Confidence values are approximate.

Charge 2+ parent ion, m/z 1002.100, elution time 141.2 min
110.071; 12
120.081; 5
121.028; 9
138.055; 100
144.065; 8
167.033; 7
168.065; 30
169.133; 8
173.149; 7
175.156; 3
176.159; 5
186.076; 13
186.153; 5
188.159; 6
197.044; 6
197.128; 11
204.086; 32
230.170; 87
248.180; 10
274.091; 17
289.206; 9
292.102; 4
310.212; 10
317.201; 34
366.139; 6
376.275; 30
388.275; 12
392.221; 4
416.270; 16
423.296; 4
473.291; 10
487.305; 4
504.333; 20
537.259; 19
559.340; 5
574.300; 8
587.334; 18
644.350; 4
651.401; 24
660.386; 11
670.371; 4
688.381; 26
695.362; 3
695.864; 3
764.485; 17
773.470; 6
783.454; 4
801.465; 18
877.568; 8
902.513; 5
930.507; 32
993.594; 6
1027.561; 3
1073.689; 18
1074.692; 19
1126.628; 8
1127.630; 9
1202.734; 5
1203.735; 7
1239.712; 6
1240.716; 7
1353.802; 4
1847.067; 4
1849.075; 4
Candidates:
  [TMT6plex]-SVGNTIEPVILFQK[TMT6plex] (prob. 0.99)
Modifications: a TMT 6/10/11-plex tag on the N-terminus and a TMT 6/10/11-plex tag on K14 | Theoretical neutral mass: 2002.1869 Da | Backbone bonds with an ion: 13 of 13 | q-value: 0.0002 | Precursor neutral mass: 2002.185 Da | Order taken from the database: none
Ion assignments:
110.071; 12 [unknown]
120.081; 5 [immonium F]
121.028; 9 [unknown]
138.055; 100 [unknown]
144.065; 8 [unknown]
167.033; 7 [unknown]
168.065; 30 [unknown]
169.133; 8 [unknown]
173.149; 7 [unknown]
175.156; 3 [unknown]
176.159; 5 [unknown]
186.076; 13 [unknown]
186.153; 5 [unknown]
188.159; 6 [unknown]
197.044; 6 [unknown]
197.128; 11 [unknown]
204.086; 32 [unknown]
230.170; 87 [tag ion]
248.180; 10 [unknown]
274.091; 17 [unknown]
289.206; 9 [a1]
292.102; 4 [unknown]
310.212; 10 [int PVI]
317.201; 34 [b1]
366.139; 6 [unknown]
376.275; 30 [y1]
388.275; 12 [a2]
392.221; 4 [unknown]
416.270; 16 [b2]
423.296; 4 [int PVIL]
473.291; 10 [b3]
487.305; 4 [y2-NH3]
504.333; 20 [y2]
537.259; 19 [unknown]
559.340; 5 [a4]
574.300; 8 [unknown]
587.334; 18 [b4]
644.350; 4 [unknown]
651.401; 24 [y3]
660.386; 11 [a5]
670.371; 4 [b5-H2O]
688.381; 26 [b5]
695.362; 3 [unknown]
695.864; 3 [unknown]
764.485; 17 [y4]
773.470; 6 [a6]
783.454; 4 [b6-H2O]
801.465; 18 [b6]
877.568; 8 [y5]
902.513; 5 [a7]
930.507; 32 [b7]
993.594; 6 [p-NH3 2+]
1027.561; 3 [b8]
1073.689; 18 [y7]
1074.692; 19 [y7 isotope]
1126.628; 8 [b9]
1127.630; 9 [b9 isotope]
1202.734; 5 [y8]
1203.735; 7 [y8 isotope]
1239.712; 6 [b10]
1240.716; 7 [b10 isotope]
1353.802; 4 [unknown]
1847.067; 4 [unknown]
1849.075; 4 [unknown]

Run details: Sample from Mus musculus. The protease used was trypsin. Precursors were fragmented using HCD; instrument: Q Exactive.